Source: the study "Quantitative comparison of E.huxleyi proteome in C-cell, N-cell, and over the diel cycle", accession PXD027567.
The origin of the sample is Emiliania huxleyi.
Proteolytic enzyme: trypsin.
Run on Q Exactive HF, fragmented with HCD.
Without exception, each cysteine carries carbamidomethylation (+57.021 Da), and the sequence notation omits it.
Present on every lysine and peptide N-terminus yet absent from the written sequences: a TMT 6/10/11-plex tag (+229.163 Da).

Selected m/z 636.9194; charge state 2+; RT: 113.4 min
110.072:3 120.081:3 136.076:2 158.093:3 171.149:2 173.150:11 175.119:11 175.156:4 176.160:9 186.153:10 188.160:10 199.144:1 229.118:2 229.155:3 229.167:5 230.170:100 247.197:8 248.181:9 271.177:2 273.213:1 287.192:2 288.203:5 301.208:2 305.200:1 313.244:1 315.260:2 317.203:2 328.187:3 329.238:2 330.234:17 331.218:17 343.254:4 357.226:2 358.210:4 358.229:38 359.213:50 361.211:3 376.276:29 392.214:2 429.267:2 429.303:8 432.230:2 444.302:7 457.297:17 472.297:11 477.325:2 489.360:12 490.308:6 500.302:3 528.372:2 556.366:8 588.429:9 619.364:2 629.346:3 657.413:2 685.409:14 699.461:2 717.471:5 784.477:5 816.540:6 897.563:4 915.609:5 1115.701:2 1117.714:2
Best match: QVVEVLK (high)
PTMs: only the fixed ones; Calculated mass: 1271.8219 Da; Mass error: +1.9 ppm; Explained intensity: 55%; Bonds covered: 6 of 6; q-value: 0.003; Measured neutral mass: 1271.824 Da
Annotated peaks: 376.276 (y1), 489.360 (y2), 588.429 (y3), 717.471 (y4), 816.540 (y5), 915.609 (y6), 358.229 (b1), 457.297 (b2), 556.366 (b3), 685.409 (b4), 784.477 (b5), 897.563 (b6), 699.461 (y4-H2O), 330.234 (a1), 429.303 (a2), 528.372 (a3), 657.413 (a4), 328.187 (internal VVE), 230.170 (cleaved tag)